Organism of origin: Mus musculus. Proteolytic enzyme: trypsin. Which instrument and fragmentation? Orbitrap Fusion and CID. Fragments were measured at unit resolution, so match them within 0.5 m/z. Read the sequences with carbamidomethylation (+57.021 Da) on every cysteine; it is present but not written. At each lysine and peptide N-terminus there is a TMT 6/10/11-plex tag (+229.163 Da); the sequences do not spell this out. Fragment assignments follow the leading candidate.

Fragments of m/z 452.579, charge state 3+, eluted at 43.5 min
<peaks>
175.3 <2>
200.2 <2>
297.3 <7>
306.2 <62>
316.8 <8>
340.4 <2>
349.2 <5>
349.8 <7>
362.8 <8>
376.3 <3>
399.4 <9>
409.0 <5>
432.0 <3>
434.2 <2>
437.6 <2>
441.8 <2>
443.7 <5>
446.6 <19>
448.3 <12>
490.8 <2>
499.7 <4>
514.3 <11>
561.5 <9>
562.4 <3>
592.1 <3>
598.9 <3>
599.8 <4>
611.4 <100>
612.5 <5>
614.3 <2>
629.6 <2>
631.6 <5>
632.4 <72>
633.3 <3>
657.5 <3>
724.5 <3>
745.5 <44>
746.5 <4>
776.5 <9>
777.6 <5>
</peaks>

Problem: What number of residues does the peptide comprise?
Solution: 9 residues.

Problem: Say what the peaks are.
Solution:
- y1, 175.3
- y3, 399.4
- y3++, 200.2
- y4, 514.3
- y5, 611.4
- y5++, 306.2
- y6, 724.5
- y6++, 362.8
- b1, 448.3
- b2, 561.5
- b3, 632.4
- b4, 745.5
- b2 isotope, 562.4
- y5 isotope, 612.5
- b3 isotope, 633.3
- b4 isotope, 746.5

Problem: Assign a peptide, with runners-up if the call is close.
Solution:
#1 W[+31.9898]LAIPDHSR	90%

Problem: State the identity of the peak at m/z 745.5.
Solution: What appears at m/z 745.5 is b4, namely the first 4 residues (WLAI), charge 1+.